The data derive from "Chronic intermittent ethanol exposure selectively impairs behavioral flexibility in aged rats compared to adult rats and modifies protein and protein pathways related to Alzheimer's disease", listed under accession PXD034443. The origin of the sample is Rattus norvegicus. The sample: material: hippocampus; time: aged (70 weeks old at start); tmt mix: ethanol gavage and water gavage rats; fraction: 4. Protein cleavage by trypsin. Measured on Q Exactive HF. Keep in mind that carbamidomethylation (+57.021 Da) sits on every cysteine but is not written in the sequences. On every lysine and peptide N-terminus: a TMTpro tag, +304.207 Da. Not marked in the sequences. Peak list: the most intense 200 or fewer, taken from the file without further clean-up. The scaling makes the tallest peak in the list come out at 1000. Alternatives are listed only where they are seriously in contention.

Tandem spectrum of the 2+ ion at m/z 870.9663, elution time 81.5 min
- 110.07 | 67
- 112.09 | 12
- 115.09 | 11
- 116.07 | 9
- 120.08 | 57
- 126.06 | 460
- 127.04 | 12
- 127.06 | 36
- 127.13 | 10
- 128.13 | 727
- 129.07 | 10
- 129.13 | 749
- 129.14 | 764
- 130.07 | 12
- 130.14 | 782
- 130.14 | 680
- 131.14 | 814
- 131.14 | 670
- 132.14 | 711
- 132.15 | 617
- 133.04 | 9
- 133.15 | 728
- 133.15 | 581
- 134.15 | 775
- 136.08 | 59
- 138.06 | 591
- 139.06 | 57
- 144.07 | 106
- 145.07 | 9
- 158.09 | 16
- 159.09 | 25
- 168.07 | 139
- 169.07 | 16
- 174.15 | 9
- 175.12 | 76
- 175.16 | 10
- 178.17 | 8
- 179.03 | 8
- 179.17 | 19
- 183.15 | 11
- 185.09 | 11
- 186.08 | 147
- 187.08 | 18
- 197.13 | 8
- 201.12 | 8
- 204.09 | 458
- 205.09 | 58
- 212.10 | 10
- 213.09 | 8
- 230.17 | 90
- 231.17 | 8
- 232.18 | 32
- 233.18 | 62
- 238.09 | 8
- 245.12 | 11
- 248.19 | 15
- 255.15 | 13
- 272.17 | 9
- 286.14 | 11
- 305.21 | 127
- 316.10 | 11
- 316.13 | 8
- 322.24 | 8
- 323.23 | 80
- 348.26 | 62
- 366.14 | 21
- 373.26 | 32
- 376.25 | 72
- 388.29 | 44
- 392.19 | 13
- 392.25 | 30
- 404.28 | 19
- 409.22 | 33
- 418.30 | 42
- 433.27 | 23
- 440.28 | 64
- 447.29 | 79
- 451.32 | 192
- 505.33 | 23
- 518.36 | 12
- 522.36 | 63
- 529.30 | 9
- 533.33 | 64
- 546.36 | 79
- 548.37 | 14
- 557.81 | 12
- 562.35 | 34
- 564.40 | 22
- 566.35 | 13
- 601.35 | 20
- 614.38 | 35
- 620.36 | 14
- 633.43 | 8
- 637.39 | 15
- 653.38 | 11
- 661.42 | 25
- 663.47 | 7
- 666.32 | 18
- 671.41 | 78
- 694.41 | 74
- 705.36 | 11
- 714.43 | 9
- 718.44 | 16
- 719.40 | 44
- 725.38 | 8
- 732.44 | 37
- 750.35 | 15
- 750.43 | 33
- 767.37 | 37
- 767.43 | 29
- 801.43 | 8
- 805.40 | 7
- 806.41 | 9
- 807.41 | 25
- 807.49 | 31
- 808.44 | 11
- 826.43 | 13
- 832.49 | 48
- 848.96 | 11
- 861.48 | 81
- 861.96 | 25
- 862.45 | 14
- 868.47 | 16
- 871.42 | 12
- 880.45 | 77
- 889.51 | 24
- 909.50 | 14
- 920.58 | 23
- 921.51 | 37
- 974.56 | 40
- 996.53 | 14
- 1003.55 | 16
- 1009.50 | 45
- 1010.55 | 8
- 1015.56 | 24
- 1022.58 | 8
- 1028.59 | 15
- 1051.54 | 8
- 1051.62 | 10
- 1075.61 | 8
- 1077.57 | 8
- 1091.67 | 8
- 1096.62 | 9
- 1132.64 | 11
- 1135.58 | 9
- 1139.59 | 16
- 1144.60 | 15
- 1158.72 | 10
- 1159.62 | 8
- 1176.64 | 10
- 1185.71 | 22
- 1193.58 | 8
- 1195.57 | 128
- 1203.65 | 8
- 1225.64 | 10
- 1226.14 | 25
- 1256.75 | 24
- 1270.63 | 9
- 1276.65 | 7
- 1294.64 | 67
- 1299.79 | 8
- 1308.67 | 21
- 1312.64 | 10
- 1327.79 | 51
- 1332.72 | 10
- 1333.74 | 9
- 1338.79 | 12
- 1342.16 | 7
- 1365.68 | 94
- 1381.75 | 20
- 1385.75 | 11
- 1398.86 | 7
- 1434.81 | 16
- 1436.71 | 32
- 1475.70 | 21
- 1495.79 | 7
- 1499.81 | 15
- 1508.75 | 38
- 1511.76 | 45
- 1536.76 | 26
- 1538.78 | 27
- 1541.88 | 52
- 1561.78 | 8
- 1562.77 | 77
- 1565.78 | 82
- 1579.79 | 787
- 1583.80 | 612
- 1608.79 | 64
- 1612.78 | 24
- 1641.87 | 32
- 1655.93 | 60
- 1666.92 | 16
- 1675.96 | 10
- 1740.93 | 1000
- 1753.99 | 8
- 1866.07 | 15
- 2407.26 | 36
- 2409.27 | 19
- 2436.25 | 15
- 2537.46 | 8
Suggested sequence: AAVWEITGAEFSR
How sure: fairly high, 90%
Mods: only the fixed ones
Elemental formula: C73[13C]7H122N18[15N]2O23
Precursor mass error: +0.8 ppm
Explained intensity: 62%
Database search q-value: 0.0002
Precursor neutral mass: 1739.918 Da
Peak assignments: 175.12 [y1] | 409.22 [y3] | 666.32 [y6] | 767.37 [y7] | 880.45 [y8] | 1009.50 [y9] | 1195.57 [y10] | 1294.64 [y11] | 1365.68 [y12] | 376.25 [b1] | 447.29 [b2] | 546.36 [b3] | 732.44 [b4] | 861.48 [b5] | 974.56 [b6] | 1075.61 [b7] | 1132.64 [b8] | 1332.72 [b10] | 158.09 [y1-NH3] | 245.12 [y2-NH3] | 392.19 [y3-NH3] | 714.43 [b4-H2O] | 348.26 [a1] | 518.36 [a3] | 861.96 [parent-H2O^2+] | 1740.93 [parent] | 112.09 [imm(R-NH3)] | 120.08 [imm(F)] | 159.09 [imm(W)] | 305.21 [whole tag] | 127.13 [tag reporter] | 128.13 [tag reporter] | 129.13 [tag reporter] | 129.14 [tag reporter] | 130.14 [tag reporter] | 130.14 [tag reporter] | 131.14 [tag reporter] | 131.14 [tag reporter] | 132.14 [tag reporter] | 132.15 [tag reporter] | 133.15 [tag reporter] | 133.15 [tag reporter] | 134.15 [tag reporter]